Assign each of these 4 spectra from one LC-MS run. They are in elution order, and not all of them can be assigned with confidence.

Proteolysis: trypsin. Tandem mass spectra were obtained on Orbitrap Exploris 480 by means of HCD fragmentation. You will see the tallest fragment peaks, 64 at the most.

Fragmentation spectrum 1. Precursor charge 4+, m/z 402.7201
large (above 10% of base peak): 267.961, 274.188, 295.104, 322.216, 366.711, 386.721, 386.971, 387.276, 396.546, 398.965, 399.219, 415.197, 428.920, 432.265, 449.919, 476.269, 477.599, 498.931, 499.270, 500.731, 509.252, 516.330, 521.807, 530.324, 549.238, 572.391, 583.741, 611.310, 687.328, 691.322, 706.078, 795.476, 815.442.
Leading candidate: LM[+15.9949]GTM[+15.9949]KEAAAGKLVR
Confidence: 40%
Neutral mass: 1606.851 Da
Explained peaks: y(2) = 274.188 | y(6)²⁺ = 322.216 | precursor-CH4SO⁴⁺ = 386.721 | precursor-CH4SO⁴⁺ 13C = 386.971 | y(3) = 387.276 | y(13)³⁺ = 449.919 | y(14)³⁺ = 498.931 | y(5) = 572.391 | b(12)²⁺ = 611.310

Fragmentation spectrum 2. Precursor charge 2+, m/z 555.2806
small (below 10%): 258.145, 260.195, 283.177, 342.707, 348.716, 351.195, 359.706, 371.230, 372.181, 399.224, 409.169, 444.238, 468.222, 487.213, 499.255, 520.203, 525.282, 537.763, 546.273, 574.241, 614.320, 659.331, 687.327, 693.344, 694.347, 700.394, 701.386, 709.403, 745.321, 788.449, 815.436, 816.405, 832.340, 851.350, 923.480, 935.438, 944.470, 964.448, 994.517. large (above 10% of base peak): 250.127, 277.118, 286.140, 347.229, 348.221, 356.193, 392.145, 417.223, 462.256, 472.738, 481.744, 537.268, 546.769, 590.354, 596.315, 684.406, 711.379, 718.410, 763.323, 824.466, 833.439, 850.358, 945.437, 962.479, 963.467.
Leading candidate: FEAVSNRMR
Confidence: 35%
Neutral mass: 1108.547 Da
Explained peaks: int AVS = 258.145 | b(2) = 277.118 | y(7)²⁺ = 417.223 | y(3) = 462.256 | b(8)²⁺ = 468.222 | y(8)-H2O²⁺ = 472.738 | y(8)²⁺ = 481.744 | precursor-H2O²⁺ = 546.273 | precursor-NH3²⁺ = 546.769 | y(7)-H2O = 815.436 | y(7)-NH3 = 816.405 | y(7) = 833.439 | b(8) = 935.438 | y(8)-H2O = 944.470 | y(8) = 962.479

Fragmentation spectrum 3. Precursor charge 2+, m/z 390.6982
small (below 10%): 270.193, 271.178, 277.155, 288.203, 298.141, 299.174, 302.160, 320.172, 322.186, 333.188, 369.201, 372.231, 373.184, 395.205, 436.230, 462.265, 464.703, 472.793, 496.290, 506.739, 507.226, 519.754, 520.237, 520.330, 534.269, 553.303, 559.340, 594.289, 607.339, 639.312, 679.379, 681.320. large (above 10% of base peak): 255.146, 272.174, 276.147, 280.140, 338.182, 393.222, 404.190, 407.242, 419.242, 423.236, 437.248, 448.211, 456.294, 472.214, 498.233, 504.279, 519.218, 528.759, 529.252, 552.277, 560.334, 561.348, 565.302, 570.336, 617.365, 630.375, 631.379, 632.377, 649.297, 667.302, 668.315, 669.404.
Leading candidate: unknown
Neutral mass: 779.382 Da

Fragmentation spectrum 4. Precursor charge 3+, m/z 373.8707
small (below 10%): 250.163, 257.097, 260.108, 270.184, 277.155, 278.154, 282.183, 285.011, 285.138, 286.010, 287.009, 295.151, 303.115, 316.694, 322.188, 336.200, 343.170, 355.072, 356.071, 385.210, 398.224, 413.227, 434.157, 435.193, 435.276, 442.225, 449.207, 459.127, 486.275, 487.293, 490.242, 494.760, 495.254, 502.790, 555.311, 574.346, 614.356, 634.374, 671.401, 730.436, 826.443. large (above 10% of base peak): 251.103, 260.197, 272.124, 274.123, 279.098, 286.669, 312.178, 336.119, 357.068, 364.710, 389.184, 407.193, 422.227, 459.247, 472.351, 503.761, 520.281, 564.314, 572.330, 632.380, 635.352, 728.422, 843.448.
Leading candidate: none found
Neutral mass: 1118.590 Da